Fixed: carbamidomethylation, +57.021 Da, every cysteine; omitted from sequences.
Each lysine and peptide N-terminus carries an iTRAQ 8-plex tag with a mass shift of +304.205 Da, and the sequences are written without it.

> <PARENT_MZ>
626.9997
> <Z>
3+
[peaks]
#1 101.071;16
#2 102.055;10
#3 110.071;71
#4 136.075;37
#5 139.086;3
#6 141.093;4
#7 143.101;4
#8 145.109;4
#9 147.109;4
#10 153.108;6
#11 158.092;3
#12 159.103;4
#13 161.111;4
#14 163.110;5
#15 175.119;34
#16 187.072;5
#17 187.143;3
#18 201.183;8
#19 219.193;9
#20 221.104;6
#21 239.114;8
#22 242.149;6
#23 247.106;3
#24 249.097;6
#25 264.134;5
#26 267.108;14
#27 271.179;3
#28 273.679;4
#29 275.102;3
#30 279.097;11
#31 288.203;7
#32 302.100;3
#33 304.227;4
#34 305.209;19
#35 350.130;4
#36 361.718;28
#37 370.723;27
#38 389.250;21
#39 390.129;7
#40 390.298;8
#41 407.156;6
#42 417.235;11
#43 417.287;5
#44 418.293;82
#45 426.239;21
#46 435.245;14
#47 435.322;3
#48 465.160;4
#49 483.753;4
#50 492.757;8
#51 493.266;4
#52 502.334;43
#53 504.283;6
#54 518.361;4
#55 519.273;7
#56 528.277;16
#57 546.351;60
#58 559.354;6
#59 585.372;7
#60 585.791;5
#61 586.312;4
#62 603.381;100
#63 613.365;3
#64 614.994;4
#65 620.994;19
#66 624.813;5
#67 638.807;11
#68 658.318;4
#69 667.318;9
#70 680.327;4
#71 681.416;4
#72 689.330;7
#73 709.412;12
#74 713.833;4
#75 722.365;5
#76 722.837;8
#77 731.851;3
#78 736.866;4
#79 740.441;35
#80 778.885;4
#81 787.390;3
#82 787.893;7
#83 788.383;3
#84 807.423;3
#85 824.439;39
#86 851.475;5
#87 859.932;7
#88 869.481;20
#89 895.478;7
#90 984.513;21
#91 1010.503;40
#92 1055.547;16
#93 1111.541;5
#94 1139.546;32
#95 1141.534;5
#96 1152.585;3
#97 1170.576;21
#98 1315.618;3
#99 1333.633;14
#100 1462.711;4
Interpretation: IQYDADEHTLTIR - very high, 99%
Modifications: only the fixed ones
Monoisotopic mass: 1877.9790 Da
Share of listed intensity explained: 85%
Backbone bonds with an ion: 12 of 12
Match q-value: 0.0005
Source protein: Heat shock protein 90 (PTTT1_LOCUS36965, A0A8J9SS28)
Residues: 72-84
Protein's organism: Phaeodactylum tricornutum
Stretches of unproven order: none
Fragment matches: imm Q 101.071, imm E 102.055, imm H 110.071, imm Y 136.075, y1-NH3+ 158.092, y1+ 175.119, DA internal 187.072, HT-H2O internal 221.104, HT internal 239.114, EH-H2O internal 249.097, EH internal 267.108, y2-NH3+ 271.179, YD internal 279.097, y2+ 288.203, DAD internal 302.100, intact tag 305.209, y6-H2O++ 361.718, y6++ 370.723, y3+ 389.250, a1+ 390.298, QYD internal 407.156, b1+ 418.293, y7-H2O++ 426.239, y7++ 435.245, YDAD internal 465.160, y8-H2O++ 483.753, y8++ 492.757, y4+ 502.334, a2+ 518.361, y9-H2O++ 519.273, y9++ 528.277, b2+ 546.351, y5-H2O+ 585.372, y10++ 585.791, y5+ 603.381, precursor-H2O+++ 620.994, b8++ 638.807, y11-H2O++ 658.318, y11++ 667.318, b9-H2O++ 680.327, a3+ 681.416, b9++ 689.330, b3+ 709.412, y12-NH3++ 722.837, b10-H2O++ 736.866, y6+ 740.441, b11-H2O++ 787.390, b11-NH3++ 787.893, b4-NH3+ 807.423, b4+ 824.439, y7-H2O+ 851.475, y7+ 869.481, b5+ 895.478, y8+ 984.513, b6+ 1010.503, y9+ 1055.547, b7+ 1139.546, y10+ 1170.576, y11-H2O+ 1315.618, y11+ 1333.633

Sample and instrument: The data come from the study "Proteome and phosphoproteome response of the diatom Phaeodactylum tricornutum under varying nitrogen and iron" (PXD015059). The sample was taken from Phaeodactylum tricornutum. Experimental condition: material: cells. Proteolysis was carried out with trypsin. MS/MS acquired on LTQ Orbitrap Velos.